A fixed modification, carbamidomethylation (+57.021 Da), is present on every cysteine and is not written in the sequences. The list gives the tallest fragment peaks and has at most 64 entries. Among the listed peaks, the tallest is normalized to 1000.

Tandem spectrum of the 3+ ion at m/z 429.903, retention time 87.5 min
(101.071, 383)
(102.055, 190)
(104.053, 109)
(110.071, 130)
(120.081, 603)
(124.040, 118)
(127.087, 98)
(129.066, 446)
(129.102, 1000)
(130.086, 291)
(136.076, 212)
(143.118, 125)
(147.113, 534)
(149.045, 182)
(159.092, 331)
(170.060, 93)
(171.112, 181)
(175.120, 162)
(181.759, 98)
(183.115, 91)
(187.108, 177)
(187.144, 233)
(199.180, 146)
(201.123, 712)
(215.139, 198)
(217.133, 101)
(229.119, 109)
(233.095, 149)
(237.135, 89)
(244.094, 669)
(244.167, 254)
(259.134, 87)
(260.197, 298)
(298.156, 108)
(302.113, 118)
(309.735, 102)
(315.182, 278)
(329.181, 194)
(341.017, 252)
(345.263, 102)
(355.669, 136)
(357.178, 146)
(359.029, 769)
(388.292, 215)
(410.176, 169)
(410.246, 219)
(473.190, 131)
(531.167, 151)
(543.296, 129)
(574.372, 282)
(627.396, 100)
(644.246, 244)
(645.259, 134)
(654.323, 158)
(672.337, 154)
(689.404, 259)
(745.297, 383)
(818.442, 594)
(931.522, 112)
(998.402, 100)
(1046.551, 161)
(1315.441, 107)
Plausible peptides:
- IGADIEDWKLK | near certain, 99%
Calculated mass: 1286.6871 Da | Bond coverage: 9 of 10 | Measured neutral mass: 1286.687 Da | Residues whose order the peaks leave open: I1-G2
Labelled peaks: 129.102 y1-H2O; 244.094 internal GAD; 818.442 y6; 147.113 y1; 159.092 W immonium; 260.197 y2; 130.086 y1-NH3; 574.372 y4; 689.404 y5; 388.292 y3; 329.181 a4; 102.055 E immonium; 171.112 b2; 1046.551 y8; 357.178 b4; 473.190 internal DIED; 543.296 internal DWKL; 143.118 a2; 931.522 y7

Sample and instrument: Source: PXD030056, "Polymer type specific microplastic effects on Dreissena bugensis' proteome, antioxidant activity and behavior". The biological material was derived from Dreissena rostriformis bugensis. Sample details: material: digestive gland. The sample was digested using trypsin. Acquired on Q Exactive HF-X.